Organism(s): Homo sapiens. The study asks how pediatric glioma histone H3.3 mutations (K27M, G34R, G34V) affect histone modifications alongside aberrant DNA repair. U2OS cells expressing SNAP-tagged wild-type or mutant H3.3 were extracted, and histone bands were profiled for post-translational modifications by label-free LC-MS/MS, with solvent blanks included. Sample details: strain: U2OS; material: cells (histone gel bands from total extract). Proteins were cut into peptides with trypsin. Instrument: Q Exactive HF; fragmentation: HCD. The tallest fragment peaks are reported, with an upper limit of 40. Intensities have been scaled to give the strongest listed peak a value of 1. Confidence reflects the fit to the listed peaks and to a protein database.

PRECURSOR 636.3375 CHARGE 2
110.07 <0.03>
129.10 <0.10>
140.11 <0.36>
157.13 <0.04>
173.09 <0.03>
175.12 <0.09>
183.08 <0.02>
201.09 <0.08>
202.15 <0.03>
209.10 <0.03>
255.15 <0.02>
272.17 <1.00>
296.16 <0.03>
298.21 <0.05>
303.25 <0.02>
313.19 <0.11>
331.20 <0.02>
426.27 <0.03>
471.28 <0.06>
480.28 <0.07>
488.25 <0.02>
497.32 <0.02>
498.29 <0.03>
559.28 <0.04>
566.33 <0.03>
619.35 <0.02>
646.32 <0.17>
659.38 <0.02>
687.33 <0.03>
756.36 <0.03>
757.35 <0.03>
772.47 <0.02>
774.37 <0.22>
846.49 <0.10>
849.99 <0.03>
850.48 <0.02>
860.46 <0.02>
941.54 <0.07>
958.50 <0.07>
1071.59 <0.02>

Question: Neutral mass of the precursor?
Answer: Subtract 1.00728 from the m/z and multiply the result by 2: 1270.660 Da.

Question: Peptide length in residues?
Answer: The peptide has 11 residues.

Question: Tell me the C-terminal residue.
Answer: Arginine, symbol R.

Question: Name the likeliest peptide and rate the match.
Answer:
#1 EALK(prop)QSATDPR [probable, 90%]

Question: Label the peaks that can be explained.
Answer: 175.12 y1; 272.17 y2; 488.25 y4; 559.28 y5; 646.32 y6; 774.37 y7; 958.50 y8; 1071.59 y9; 201.09 b2; 498.29 b4; 255.15 y2-17; 756.36 y7-18; 757.35 y7-17; 183.08 b2-18; 296.16 b3-18; 480.28 b4-18; 173.09 a2; 298.21 internal LK(prop); 313.19 internal K(prop)Q; 426.27 internal LK(prop)Q

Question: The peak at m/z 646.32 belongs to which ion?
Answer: m/z 646.32: y6, the last 6 residues (SATDPR), charge 1+.

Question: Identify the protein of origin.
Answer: DNA replication licensing factor MCM4 (MCM4, P33991), residues 767 to 777.